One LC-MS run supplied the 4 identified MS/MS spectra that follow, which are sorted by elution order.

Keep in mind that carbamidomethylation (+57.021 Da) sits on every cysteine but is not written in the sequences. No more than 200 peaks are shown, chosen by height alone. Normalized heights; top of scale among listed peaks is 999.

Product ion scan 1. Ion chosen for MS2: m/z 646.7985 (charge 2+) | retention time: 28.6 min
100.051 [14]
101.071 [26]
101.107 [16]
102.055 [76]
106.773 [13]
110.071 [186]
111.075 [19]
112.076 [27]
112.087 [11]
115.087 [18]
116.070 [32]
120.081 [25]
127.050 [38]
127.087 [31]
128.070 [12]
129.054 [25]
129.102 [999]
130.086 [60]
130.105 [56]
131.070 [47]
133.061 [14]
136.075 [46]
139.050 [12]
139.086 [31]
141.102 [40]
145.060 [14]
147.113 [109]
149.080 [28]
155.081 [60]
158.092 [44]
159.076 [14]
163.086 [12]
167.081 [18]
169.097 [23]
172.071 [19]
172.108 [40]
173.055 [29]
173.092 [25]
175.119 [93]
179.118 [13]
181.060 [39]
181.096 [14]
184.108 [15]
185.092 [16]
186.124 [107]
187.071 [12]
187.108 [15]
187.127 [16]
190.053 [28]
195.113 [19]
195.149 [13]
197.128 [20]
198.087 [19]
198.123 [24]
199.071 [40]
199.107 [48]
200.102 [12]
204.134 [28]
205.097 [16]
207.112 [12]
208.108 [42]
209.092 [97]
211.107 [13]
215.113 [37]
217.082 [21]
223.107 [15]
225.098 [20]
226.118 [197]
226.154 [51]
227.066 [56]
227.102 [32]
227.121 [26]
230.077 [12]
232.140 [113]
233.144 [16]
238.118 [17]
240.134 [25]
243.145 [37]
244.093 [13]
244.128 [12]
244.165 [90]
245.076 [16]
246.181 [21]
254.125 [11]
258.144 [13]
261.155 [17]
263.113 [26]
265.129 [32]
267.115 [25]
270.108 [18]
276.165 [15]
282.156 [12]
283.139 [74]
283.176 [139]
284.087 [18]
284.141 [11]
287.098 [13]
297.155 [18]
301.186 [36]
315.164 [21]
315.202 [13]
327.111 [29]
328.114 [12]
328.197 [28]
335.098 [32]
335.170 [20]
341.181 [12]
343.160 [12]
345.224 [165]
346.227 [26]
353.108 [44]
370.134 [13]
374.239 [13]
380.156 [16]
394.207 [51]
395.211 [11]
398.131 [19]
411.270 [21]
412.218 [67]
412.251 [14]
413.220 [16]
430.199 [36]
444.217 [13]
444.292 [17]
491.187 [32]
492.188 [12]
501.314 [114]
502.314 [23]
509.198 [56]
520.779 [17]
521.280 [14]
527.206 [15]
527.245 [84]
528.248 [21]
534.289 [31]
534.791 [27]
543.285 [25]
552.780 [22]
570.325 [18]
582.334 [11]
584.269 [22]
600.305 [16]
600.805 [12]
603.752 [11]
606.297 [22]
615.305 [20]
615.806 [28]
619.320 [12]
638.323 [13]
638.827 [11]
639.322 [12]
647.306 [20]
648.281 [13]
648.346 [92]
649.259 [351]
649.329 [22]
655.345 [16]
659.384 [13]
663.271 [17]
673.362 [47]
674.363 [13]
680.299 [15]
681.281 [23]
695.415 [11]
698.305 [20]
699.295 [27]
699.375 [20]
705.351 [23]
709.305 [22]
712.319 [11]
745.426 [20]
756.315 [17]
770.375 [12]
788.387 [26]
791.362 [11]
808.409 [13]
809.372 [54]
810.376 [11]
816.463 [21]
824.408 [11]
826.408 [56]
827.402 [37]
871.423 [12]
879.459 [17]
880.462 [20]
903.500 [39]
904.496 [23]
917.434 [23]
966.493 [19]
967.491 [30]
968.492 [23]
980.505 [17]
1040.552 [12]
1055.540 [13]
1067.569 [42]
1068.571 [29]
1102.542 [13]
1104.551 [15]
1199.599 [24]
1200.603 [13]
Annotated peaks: 147.113 [y1], 246.181 [y2], 374.239 [y4], 879.459 [y9], 966.493 [y10], 190.053 [b1], 327.111 [b2], 129.102 [y1-H2O], 130.086 [y1-NH3], 263.113 [b2-CH4SO], 101.107 [immonium K], 110.071 [immonium H], 111.075 [immonium H isotope], 130.105 [y1-H2O isotope], 328.114 [b2 isotope]
Ranking:
* (ac)-M(ox)HSASSM(ox)LGAVK - 90%
Modifications: acetylation on the N-terminus, oxidation on M1 and oxidation on M7
Elemental formula: C52H89N15O19S2
Monoisotopic mass: 1291.5901 Da
Intensity explained: 22%
Neutral mass: 1291.582 Da

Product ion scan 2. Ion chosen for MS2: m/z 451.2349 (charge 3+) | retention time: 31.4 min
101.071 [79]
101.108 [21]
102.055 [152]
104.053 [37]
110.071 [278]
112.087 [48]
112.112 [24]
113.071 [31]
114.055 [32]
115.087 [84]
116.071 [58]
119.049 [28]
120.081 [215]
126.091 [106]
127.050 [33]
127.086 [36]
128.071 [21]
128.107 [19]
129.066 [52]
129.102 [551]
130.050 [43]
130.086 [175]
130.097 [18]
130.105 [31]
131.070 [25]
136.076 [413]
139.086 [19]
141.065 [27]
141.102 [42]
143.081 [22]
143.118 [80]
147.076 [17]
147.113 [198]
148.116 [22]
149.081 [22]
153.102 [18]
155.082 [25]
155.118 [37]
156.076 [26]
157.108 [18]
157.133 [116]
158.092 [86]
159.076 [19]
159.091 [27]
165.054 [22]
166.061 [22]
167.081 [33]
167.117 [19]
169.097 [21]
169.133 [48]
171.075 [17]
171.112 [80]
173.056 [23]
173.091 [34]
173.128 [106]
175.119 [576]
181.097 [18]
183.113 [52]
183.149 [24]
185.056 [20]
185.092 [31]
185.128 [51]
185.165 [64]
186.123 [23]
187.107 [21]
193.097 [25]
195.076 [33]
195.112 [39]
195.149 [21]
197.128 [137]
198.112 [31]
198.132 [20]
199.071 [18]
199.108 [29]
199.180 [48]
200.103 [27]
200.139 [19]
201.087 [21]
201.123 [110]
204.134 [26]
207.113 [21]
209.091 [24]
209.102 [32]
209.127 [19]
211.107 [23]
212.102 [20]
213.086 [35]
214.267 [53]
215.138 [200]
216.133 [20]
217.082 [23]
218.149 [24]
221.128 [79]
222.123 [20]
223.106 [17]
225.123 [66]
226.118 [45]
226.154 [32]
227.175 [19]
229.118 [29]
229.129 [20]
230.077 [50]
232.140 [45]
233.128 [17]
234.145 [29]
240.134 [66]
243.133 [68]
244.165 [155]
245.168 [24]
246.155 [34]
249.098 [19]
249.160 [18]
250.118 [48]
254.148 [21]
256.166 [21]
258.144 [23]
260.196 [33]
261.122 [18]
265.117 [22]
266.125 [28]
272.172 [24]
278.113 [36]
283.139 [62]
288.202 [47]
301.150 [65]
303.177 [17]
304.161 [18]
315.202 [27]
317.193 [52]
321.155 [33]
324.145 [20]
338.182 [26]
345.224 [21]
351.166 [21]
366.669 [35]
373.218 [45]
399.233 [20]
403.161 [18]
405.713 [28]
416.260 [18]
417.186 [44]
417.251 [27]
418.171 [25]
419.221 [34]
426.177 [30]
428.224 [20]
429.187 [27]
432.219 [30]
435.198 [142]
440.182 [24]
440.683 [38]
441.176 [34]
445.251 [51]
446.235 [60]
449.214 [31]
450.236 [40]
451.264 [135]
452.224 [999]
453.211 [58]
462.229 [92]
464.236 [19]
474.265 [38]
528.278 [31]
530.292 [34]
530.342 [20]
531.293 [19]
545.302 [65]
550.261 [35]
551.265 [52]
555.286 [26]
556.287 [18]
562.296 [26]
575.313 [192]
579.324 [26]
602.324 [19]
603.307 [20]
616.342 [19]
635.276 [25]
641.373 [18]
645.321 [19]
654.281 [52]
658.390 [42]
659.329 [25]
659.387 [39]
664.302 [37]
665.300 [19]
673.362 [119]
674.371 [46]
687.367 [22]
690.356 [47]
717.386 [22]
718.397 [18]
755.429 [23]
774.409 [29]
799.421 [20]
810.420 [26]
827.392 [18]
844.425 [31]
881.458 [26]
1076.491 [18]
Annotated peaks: 175.119 [y1], 304.161 [y2], 432.219 [y3], 545.302 [y4], 673.362 [y5], 810.420 [y6], 405.713 [y6++], 881.458 [y7], 555.286 [y9++], 243.133 [b2], 157.108 [y1-H2O], 158.092 [y1-NH3], 528.278 [y4-NH3], 225.123 [b2-H2O], 215.138 [a2], 101.071 [immonium Q], 102.055 [immonium E], 110.071 [immonium H], 112.087 [immonium R-NH3], 674.371 [y5 isotope]
Ranking:
* LEVEAHQLQER - 90%
Modifications: none
Elemental formula: C57H94N18O20
Monoisotopic mass: 1350.6892 Da
Intensity explained: 18%
Neutral mass: 1350.683 Da

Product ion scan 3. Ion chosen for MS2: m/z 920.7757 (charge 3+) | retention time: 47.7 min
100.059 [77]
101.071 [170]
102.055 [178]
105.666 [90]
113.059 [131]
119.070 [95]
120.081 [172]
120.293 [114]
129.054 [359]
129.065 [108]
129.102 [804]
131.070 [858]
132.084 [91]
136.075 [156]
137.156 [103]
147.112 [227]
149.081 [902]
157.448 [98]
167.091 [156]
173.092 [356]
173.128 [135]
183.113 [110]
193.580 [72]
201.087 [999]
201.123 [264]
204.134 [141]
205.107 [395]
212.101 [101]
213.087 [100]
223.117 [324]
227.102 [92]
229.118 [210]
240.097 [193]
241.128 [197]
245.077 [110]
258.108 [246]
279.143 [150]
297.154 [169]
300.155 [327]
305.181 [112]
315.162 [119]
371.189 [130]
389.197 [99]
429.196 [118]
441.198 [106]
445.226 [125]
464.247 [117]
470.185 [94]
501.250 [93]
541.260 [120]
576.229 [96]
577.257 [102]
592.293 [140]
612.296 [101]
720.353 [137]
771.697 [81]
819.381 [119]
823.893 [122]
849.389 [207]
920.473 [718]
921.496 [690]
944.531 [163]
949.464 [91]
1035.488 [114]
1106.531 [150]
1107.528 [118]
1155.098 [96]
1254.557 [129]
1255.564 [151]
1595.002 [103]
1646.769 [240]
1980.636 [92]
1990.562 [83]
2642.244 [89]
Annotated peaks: 147.112 [y1], 204.134 [y2], 305.181 [y3], 592.293 [y6], 720.353 [y8], 849.389 [y9], 1035.488 [y11], 1106.531 [y12], 1646.769 [y17], 823.893 [y17++], 201.087 [b2], 300.155 [b3], 429.196 [b4], 129.102 [y1-H2O], 819.381 [b15-NH3++], 173.092 [a2], 240.097 [internal-EGA-H2O], 258.108 [internal-EGA], 541.260 [internal-PEGEK], 612.296 [internal-PEGEKA], 101.071 [immonium Q], 102.055 [immonium E], 1107.528 [y12 isotope]
Ranking:
* AEVEQETVLDPEGEKASVEGAEASTGK - 90%
Modifications: none
Elemental formula: C114H186N30O49
Monoisotopic mass: 2759.2985 Da
Intensity explained: 36%
Neutral mass: 2759.305 Da

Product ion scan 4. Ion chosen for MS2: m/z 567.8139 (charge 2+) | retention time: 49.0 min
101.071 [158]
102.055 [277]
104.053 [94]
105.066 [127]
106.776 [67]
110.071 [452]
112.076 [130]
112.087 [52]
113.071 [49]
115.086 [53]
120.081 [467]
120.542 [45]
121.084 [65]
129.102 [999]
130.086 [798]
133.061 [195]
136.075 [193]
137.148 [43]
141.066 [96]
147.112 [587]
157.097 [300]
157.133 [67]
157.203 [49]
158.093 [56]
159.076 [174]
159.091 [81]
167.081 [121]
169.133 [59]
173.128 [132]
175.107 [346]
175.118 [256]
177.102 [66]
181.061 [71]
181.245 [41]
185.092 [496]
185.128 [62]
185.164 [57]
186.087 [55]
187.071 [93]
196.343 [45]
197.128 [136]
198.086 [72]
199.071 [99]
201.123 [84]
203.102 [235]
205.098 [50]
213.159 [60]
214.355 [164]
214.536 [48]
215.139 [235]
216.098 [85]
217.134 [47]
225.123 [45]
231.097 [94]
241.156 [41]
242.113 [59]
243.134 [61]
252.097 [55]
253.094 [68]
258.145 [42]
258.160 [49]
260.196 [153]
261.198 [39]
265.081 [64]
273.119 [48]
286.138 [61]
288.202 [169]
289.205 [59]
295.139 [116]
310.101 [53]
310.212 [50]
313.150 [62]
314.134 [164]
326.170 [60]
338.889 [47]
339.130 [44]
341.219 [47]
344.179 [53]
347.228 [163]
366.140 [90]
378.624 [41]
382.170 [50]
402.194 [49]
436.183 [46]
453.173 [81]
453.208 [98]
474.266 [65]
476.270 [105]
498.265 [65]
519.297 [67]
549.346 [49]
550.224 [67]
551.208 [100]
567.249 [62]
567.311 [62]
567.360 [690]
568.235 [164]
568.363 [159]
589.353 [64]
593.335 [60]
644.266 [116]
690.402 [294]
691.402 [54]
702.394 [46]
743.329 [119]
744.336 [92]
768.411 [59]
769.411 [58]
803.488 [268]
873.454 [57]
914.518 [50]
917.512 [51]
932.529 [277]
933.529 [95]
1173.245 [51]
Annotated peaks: 147.112 [y1], 260.196 [y2], 347.228 [y3], 476.270 [y4], 589.353 [y5], 690.402 [y6], 803.488 [y7], 932.529 [y8], 203.102 [b2], 129.102 [y1-H2O], 130.086 [y1-NH3], 914.518 [y8-H2O], 185.092 [b2-H2O], 314.134 [b3-H2O], 175.107 [a2], 326.170 [internal-TEI-H2O], 344.179 [internal-TEI], 102.055 [immonium E], 261.198 [y2 isotope], 691.402 [y6 isotope], 933.529 [y8 isotope]
Ranking:
* TTEITLESLK - 99%
Modifications: none
Elemental formula: C49H87N11O19
Monoisotopic mass: 1133.6180 Da
Intensity explained: 38%
Neutral mass: 1133.613 Da

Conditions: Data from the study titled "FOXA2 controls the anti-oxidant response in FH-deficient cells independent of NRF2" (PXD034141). Organism: Mus musculus. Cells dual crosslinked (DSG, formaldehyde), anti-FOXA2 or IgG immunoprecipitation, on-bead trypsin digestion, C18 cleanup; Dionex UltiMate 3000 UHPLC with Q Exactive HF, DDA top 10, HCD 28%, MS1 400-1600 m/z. Sample details: strain: Fh1-/- clone 1 cell line; material: cells; genotype: Fh1 knockout; time: 48 hours culture; extract: RIME immunoprecipitation, on-bead tryptic digest. The digest was prepared with trypsin. The instrument was Q Exactive HF, and the fragmentation method was HCD.